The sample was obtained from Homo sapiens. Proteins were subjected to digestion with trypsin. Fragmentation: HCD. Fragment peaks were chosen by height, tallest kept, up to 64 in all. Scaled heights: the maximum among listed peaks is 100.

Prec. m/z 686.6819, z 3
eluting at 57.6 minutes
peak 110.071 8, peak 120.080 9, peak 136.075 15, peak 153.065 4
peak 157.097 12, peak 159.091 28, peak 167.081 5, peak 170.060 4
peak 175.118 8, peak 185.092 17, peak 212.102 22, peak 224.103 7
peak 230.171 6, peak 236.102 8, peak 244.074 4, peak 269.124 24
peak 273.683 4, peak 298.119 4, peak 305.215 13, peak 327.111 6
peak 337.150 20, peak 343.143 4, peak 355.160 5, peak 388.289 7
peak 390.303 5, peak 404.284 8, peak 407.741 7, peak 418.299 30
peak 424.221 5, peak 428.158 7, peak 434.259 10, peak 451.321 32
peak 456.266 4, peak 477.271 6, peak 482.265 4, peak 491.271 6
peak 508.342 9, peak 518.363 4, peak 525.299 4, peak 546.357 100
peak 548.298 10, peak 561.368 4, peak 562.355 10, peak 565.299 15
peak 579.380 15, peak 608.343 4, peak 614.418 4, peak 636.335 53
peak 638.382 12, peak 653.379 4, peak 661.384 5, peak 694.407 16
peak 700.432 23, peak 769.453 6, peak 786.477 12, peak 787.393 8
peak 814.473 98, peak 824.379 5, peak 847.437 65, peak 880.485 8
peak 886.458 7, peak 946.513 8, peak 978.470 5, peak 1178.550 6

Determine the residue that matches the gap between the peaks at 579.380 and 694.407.
Subtraction gives 115.027, which matches the residue mass of aspartate (D) (115.027).

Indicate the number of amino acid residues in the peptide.
Number of residues: 12.

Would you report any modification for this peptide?
Yes, list a TMTpro tag on the N-terminus and a TMTpro tag on K12.

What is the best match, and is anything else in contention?
(tmtpro)-EMAPNMAEWDQK(tmtpro) (99%)

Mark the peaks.
159.091 → imm(W)
305.215 → whole tag
343.143 → int(PNM)
434.259 → b1
451.321 → y1
561.368 → y2-H2O
562.355 → y2-NH3
565.299 → b2
579.380 → y2
608.343 → a3
636.335 → b3
694.407 → y3
847.437 → b5
880.485 → y4
978.470 → b6
1178.550 → b8

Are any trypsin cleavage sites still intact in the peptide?
No missed cleavages.

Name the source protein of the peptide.
Isobutyryl-CoA dehydrogenase, mitochondrial (ACAD8, Q9UKU7), residues 59 to 70.